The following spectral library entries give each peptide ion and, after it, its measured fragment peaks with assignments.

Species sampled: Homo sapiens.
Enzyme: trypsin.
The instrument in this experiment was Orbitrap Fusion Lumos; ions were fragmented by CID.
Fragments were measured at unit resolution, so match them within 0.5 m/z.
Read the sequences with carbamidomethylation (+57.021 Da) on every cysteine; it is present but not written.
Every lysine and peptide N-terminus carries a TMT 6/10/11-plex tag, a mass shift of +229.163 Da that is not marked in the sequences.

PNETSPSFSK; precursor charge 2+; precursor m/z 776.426
"230.23","209"
"376.33","236" <y1>
"441.30","135" <b2>
"458.32","549"
"459.39","213"
"463.34","256" <y2>
"542.41","223" <a3>
"570.38","594" <b3>
"610.44","148" <y3>
"671.45","414" <b4>
"697.68","248" <y4>
"730.51","128" <a5>
"740.53","240" <b5-H2O>
"746.45","139"
"754.52","348"
"758.49","799" <b5>
"759.35","221" <b5 iso1>
"761.55","241"
"767.78","999" <precursor-H2O++>
"786.57","125"
"787.49","151"
"794.58","925" <y5>
"881.57","518" <y6>
"982.60","735" <y7>
"1089.66","174" <b8>
"1093.72","345"
"1094.72","659"
"1111.71","158" <y8>
"1176.70","309" <b9>
"1194.67","184"
"1209.72","187"
"1225.76","133" <y9>
"1322.84","626"
"1376.86","158"
"1377.82","137"
"1393.83","721"
"1394.81","831"
"1395.78","279"
"1396.81","482"
"1397.85","610"
Confidence in the match: confident

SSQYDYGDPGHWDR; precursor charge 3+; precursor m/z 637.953
"307.25","150" <y4++>
"335.91","106" <y5++>
"375.40","121"
"376.29","109"
"384.28","999" <y6++>
"448.56","106"
"476.29","235" <y3>
"532.34","217" <b3>
"542.51","116"
"551.79","430" <y9++>
"560.32","272"
"562.37","102"
"584.28","115"
"593.39","101"
"601.94","272"
"605.69","441"
"607.88","190"
"613.60","246"
"614.57","156"
"616.04","201"
"616.94","420"
"618.27","202"
"620.09","415"
"621.52","127"
"622.55","165"
"623.56","250"
"626.17","250"
"629.06","471"
"632.07","147" <precursor-H2O+++>
"670.39","131" <y5>
"718.85","159" <b11++>
"767.50","515" <y6>
"793.43","143" <b5-NH3>
"810.47","607" <b5>
"869.43","265" <b13++>
"877.30","156"
"878.09","261"
"879.19","205"
"939.51","122" <y8>
"1145.59","633" <b8>
Confidence in the match: confident